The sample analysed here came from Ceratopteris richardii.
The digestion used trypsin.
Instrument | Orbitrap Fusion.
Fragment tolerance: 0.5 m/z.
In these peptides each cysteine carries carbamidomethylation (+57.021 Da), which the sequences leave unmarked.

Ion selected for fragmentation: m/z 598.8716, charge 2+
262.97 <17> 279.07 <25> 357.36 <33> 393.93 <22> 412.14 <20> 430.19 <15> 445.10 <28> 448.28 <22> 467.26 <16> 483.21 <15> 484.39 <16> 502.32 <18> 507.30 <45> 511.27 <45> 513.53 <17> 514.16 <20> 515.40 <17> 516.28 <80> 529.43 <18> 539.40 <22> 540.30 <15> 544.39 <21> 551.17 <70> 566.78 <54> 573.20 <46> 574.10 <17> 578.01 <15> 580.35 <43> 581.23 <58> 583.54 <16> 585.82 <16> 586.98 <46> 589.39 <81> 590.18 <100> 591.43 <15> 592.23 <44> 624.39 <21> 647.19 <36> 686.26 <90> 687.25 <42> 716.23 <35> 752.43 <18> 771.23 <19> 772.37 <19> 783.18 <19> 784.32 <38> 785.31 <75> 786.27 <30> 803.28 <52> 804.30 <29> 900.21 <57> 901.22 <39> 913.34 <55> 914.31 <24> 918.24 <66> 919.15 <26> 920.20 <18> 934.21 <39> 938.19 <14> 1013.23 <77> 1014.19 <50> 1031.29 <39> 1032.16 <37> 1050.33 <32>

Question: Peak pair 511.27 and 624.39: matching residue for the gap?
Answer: The spacing comes out at 113.12. That corresponds to leucine or isoleucine (L/I), residue mass 113.08.

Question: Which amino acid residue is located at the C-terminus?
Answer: Lysine (K)

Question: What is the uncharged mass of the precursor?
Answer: 1195.729 Da [(m/z − 1.00728) × 2].

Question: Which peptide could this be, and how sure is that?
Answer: IGIQVIQNALK - 0.99

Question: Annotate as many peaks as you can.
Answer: [(445.10, "y4+"), (573.20, "y5+"), (686.26, "y6+"), (785.31, "y7+"), (913.34, "y8+"), (412.14, "b4+"), (511.27, "b5+"), (624.39, "b6+"), (752.43, "b7+"), (483.21, "a5+"), (574.10, "y5+ isotope"), (687.25, "y6+ isotope"), (786.27, "y7+ isotope"), (914.31, "y8+ isotope")]

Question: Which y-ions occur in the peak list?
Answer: y4, y5, y6, y7 and y8.

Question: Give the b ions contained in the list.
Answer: b4, b5, b6 and b7.

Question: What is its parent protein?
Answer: Uncharacterized protein (KP509_25G075100, A0A8T2RSJ1), residues 467 to 477.